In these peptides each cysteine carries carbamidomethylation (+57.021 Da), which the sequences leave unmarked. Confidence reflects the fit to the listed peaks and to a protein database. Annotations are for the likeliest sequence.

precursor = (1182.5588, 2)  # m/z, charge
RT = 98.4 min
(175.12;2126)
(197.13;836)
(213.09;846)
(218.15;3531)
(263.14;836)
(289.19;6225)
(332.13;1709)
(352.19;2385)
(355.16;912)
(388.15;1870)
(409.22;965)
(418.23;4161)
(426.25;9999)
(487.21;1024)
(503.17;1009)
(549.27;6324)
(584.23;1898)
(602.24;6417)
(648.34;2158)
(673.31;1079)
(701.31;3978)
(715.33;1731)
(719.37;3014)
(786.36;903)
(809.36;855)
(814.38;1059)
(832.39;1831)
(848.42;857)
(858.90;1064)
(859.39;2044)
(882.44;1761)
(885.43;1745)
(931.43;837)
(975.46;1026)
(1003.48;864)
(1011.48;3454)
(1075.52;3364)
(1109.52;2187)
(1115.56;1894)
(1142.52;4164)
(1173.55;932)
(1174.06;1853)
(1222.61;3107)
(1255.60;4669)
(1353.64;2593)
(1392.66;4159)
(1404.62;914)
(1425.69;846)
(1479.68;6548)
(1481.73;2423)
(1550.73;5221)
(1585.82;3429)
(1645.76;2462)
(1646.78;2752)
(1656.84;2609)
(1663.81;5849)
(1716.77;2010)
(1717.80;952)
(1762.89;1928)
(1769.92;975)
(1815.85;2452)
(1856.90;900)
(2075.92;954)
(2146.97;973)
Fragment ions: 218.15: y_2, 289.19: y_3, 332.13: internal-MEA, 409.22: internal-LASH, 418.23: y_4, 549.27: y_5, 584.23: b_7-H2O, 602.24: b_7, 648.34: y_6, 673.31: a_8, 701.31: b_8, 719.37: y_7, 814.38: b_9, 848.42: y_8, 858.90: b_17++, 885.43: b_10, 1003.48: y_19++, 1011.48: y_9, 1075.52: y_21++, 1109.52: b_12, 1142.52: y_10, 1173.55: p-H2O++, 1174.06: p-NH3++, 1222.61: b_13, 1255.60: y_11, 1353.64: b_14, 1392.66: y_12, 1479.68: y_13, 1550.73: y_14, 1645.76: b_16, 1646.78: y_15-NH3, 1663.81: y_15, 1716.77: b_17, 1762.89: y_16, 1815.85: b_18, 2075.92: b_20, 2146.97: b_21
Matches:
1) VDSGGGEVLASHLMYEAVMEAAK	99%
Intensity explained: 69%; Protein: Signal peptide peptidase SppA, 36K type (sppA, Q1D9H3)

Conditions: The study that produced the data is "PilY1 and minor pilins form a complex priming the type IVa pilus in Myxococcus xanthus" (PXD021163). Source species: Myxococcus xanthus DK 1622. The sample: strain: DK1622 derivative. Proteins were proteolysed with trypsin. Note that the instrument was Q Exactive.